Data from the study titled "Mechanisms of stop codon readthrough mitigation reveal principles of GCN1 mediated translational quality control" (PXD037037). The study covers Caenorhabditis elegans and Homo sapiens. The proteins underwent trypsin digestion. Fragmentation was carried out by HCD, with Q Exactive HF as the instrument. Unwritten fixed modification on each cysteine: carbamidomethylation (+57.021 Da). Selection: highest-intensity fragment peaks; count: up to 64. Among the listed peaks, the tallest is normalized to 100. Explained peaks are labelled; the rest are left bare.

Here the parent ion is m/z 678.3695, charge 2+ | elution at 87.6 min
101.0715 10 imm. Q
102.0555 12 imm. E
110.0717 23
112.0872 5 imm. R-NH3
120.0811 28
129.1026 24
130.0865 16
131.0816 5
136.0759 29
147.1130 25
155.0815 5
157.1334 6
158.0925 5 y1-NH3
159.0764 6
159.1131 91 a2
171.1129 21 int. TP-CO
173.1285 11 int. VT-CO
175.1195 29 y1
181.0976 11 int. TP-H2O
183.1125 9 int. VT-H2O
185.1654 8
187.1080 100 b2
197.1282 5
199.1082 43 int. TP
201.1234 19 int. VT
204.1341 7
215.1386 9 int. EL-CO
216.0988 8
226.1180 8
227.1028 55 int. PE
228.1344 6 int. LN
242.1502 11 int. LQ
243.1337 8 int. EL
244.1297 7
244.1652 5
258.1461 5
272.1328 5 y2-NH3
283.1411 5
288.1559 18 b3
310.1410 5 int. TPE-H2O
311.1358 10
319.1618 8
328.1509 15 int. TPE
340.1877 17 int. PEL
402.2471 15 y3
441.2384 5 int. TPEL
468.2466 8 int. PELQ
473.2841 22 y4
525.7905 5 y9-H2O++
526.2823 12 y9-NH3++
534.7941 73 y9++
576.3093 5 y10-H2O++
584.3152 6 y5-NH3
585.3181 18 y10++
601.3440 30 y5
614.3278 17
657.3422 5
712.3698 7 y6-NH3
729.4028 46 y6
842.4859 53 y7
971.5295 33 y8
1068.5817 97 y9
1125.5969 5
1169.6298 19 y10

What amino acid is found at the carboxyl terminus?
Arginine (R)

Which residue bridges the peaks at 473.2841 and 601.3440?
The gap is 128.0599, which matches glutamine (Q), residue mass 128.0586.

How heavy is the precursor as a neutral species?
1354.724 Da, found by subtracting 1.00728 from the m/z and multiplying the difference by 2.

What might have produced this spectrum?
SVTPELQQALNR
ID confidence: 0.99

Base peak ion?
m/z 187.1080 is labelled b2, which refers to the first 2 residues (SV), charge 1+.

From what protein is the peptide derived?
Conserved regulator of innate immunity protein 3 (cri-3, Q21018, Caenorhabditis elegans), residues 37 to 48.

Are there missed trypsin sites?
No missed sites.

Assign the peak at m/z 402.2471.
m/z 402.2471 is y3: the last 3 residues (LNR), charge 1+.